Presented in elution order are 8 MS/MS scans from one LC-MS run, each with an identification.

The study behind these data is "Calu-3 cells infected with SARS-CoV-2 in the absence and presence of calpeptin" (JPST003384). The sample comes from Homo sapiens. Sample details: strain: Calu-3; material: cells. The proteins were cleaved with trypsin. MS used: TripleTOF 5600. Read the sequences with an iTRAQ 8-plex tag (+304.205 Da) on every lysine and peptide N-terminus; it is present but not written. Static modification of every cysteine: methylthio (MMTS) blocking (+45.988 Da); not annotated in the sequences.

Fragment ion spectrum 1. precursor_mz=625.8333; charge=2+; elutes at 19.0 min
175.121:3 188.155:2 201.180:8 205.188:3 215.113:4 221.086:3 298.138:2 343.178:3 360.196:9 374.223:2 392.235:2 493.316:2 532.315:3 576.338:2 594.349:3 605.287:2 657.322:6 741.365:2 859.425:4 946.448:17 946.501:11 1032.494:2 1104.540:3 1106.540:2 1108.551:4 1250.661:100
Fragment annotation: precursor at 1250.661 | y3 at 360.196 | y6 at 657.322 | y8 at 859.425 | y2-NH3 at 215.113 | y3-NH3 at 343.178 | b3 at 594.349 | b3-H2O at 576.338 | y7-NH3 at 741.365
Best hit: STTPAEQRG - 0.90
Theoretical neutral mass: 1249.6569 Da
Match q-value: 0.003
Measured neutral mass: 1249.652 Da

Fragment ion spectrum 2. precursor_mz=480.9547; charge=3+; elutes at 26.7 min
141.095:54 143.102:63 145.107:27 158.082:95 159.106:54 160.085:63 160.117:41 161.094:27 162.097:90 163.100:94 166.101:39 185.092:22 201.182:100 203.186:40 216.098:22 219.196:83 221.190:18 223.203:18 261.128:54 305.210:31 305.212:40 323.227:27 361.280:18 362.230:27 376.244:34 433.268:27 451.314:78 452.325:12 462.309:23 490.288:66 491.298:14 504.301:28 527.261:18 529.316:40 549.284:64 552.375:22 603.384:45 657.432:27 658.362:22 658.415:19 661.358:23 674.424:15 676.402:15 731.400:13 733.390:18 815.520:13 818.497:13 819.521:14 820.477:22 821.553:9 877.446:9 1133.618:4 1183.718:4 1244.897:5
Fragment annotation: y1 at 451.314 | b4 at 603.384 | b1 at 376.244 | intact tag at 305.210 | b3 at 504.301 | b2 at 433.268 | y2 at 552.375 | y5-H2O at 820.477 | b5 at 674.424
Best hit: AGAVASQTK - 0.90
Theoretical neutral mass: 1439.8558 Da
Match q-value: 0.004
Protein: Treacle protein (TCOF1, Q13428)
Taxon: Homo sapiens
Measured neutral mass: 1439.842 Da

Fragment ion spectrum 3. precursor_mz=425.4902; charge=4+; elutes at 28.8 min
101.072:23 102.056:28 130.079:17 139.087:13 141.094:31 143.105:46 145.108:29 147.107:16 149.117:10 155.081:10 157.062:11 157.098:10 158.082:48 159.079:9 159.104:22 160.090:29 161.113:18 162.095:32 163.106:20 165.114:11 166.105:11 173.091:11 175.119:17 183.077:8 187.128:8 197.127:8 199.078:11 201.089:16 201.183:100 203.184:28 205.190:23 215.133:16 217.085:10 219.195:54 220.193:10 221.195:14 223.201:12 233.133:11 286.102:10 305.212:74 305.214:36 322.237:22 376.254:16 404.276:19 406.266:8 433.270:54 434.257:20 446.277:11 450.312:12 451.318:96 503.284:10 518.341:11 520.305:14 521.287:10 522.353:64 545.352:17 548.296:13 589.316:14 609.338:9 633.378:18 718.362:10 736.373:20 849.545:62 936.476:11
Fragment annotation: y1 at 451.318 | intact tag at 305.212 | y2 at 522.353 | b1 at 433.270 | imm. E at 102.056 | imm. Q at 101.072 | b4 at 736.373 | y3-NH3 at 633.378 | b2 at 520.305 | b3-H2O at 589.316 | b6 at 936.476 | b4-H2O at 718.362 | b2-NH3 at 503.284
Best hit: QSSEAEIQAK - 0.99
Theoretical neutral mass: 1697.9409 Da
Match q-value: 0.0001
Protein: Plectin (PLEC, Q15149)
Taxon: Homo sapiens
Measured neutral mass: 1697.932 Da

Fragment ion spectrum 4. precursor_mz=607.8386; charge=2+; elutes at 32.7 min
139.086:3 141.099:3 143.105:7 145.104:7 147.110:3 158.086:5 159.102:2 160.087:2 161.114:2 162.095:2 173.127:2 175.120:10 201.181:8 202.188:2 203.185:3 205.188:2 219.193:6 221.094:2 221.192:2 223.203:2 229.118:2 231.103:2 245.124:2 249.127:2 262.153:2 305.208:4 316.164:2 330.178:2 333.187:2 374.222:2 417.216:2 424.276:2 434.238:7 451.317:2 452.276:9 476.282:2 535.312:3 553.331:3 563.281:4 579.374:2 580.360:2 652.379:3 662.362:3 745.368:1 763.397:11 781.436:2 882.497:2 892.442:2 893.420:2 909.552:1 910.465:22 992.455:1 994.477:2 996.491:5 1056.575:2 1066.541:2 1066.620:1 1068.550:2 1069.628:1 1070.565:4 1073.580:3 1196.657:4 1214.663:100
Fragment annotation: y7 at 763.397 | y1 at 175.120 | b1 at 452.276 | y4 at 434.238 | y5 at 563.281 | b2 at 553.331 | b2-H2O at 535.312 | b4 at 781.436 | y3 at 333.187 | y4-NH3 at 417.216 | b5 at 882.497 | y2 at 262.153 | y2-NH3 at 245.124 | y3-NH3 at 316.164
Best hit: FTVETASR - 0.99
Theoretical neutral mass: 1213.6610 Da
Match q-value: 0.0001
Protein: DNA topoisomerase 2-alpha (TOP2A, P11388)
Taxon: Homo sapiens
Measured neutral mass: 1213.663 Da

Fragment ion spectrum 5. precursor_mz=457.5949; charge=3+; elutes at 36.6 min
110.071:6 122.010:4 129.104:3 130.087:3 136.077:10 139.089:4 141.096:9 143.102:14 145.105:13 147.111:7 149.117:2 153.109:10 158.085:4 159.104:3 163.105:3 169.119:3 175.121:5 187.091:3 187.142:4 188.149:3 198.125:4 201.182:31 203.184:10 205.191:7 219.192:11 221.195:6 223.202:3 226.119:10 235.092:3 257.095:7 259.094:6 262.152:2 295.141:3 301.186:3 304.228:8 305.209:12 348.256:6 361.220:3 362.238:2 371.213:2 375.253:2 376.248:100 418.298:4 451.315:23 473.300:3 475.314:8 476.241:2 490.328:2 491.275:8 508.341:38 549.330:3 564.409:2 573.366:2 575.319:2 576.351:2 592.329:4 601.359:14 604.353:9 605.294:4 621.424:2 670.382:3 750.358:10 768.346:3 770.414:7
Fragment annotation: b1 at 376.248 | y2 at 508.341 | y1 at 451.315 | b3 at 601.359 | intact tag at 305.209 | internal PQ at 226.119 | b4 at 750.358 | y4 at 770.414 | a1 at 348.256 | internal PQ-CO at 198.125 | b2 at 473.300 | y2-H2O at 490.328 | y3 at 621.424 | a3 at 573.366
Best hit: APQCLGK - 0.99
Theoretical neutral mass: 1369.7671 Da
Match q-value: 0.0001
Protein: Heterogeneous nuclear ribonucleoprotein U (HNRNPU, Q00839)
Taxon: Homo sapiens
Measured neutral mass: 1369.763 Da

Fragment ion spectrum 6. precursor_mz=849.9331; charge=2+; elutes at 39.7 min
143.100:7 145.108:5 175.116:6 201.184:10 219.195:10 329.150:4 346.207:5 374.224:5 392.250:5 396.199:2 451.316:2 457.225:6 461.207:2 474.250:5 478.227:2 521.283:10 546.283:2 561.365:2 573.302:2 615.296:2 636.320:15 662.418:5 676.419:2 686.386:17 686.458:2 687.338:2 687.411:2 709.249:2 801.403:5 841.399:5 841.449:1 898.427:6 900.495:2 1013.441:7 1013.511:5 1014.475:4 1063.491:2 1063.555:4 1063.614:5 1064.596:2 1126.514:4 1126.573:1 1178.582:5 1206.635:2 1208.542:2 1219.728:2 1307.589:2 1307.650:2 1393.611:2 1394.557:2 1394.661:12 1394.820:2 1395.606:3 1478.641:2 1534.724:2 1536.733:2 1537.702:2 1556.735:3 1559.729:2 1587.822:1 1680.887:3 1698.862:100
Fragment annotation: precursor at 1698.862 | y6 at 686.386 | b3 at 636.320 | b2 at 521.283 | y1 at 175.116 | b1 at 392.250 | y10 at 1178.582 | y4 at 474.250 | y9 at 1063.555 | y5 at 573.302 | y8 at 900.495 | b7 at 1126.573
Best hit: SEDYVDIVQGNR - 0.99
Theoretical neutral mass: 1697.8527 Da
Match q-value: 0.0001
Protein: Procollagen-lysine,2-oxoglutarate 5-dioxygenase 2 (PLOD2, O00469)
Taxon: Homo sapiens
Measured neutral mass: 1697.852 Da

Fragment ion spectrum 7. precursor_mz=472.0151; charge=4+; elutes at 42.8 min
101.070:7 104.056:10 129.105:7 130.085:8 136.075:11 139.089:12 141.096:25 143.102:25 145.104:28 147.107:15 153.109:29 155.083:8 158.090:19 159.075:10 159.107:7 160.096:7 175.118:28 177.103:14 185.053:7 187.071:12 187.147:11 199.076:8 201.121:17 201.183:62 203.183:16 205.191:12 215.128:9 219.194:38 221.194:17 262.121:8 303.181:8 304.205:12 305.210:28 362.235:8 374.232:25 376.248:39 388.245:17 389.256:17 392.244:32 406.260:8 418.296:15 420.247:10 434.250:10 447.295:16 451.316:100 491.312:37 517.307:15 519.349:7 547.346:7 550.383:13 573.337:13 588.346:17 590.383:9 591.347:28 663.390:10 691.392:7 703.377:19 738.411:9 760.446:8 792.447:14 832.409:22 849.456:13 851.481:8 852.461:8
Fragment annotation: y1 at 451.316 | b2 at 491.312 | b1 at 392.244 | intact tag at 305.210 | b5 at 792.447 | y2 at 550.383 | b3 at 590.383 | y11-H2O++ at 738.411 | y5 at 851.481
Best hit: SVVSDLEADDVK - 0.99
Theoretical neutral mass: 1884.0301 Da
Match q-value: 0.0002
Protein: DNA topoisomerase 2-alpha (TOP2A, P11388)
Taxon: Homo sapiens
Measured neutral mass: 1884.031 Da

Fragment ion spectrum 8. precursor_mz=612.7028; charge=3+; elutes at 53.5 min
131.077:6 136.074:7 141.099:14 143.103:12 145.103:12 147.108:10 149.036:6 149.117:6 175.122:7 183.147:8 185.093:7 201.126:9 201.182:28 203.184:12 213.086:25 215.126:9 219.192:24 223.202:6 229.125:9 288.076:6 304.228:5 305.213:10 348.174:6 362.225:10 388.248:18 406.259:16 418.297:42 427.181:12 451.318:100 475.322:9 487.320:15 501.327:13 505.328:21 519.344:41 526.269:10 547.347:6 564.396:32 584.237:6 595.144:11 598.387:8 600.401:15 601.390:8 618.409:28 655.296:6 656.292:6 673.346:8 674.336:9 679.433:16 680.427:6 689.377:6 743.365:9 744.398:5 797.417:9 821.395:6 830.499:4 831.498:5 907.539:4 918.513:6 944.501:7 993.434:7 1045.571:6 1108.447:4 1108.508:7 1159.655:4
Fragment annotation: y1 at 451.318 | b1 at 418.297 | y2 at 564.396 | b3 at 618.409 | b2 at 505.328 | y4-NH3++ at 388.248 | y3 at 679.433 | b3-H2O at 600.401 | b2-H2O at 487.320 | internal PDVD at 427.181 | intact tag at 305.213 | internal PDVDLD at 655.296 | y5 at 907.539 | b5 at 830.499
Best hit: ISIPDVDLDLK - 0.99
Theoretical neutral mass: 1835.0865 Da
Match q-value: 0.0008
Protein: Neuroblast differentiation-associated protein AHNAK (AHNAK, Q09666)
Taxon: Homo sapiens
Measured neutral mass: 1835.087 Da